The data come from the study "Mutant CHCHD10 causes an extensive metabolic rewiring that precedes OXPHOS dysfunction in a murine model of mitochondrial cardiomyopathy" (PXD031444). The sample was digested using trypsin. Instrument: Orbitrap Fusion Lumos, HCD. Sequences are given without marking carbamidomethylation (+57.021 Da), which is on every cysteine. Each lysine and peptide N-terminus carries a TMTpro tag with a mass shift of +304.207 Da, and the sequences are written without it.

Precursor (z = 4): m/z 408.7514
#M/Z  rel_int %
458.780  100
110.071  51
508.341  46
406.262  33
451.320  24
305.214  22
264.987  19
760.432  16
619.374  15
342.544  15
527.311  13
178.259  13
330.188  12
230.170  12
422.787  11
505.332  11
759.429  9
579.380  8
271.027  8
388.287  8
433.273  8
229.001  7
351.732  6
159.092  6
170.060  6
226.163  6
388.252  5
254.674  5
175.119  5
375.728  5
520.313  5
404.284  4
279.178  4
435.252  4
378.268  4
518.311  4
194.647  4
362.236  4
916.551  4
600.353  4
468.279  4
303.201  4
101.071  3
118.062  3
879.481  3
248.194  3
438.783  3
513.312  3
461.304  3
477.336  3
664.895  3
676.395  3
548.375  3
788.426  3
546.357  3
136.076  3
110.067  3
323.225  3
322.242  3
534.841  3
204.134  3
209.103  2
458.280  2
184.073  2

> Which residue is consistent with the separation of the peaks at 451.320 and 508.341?
The difference is 57.021, which corresponds to glycine (G), residue mass 57.021.

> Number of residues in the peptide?
Peptide length = 9 residues.

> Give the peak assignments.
[(101.071, "imm(Q)"), (110.071, "imm(H)"), (209.103, "int(HA)"), (226.163, "y1++"), (254.674, "y2++"), (305.214, "cleaved tag"), (351.732, "b3++"), (433.273, "b1"), (451.320, "y1"), (458.780, "b5++"), (508.341, "y2"), (527.311, "b6++"), (546.357, "b2"), (579.380, "y3"), (916.551, "b5")]

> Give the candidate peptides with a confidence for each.
QIRVDHAGK
Certainty: almost certain

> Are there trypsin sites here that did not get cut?
Cleavage did not occur after R3; the total is 1.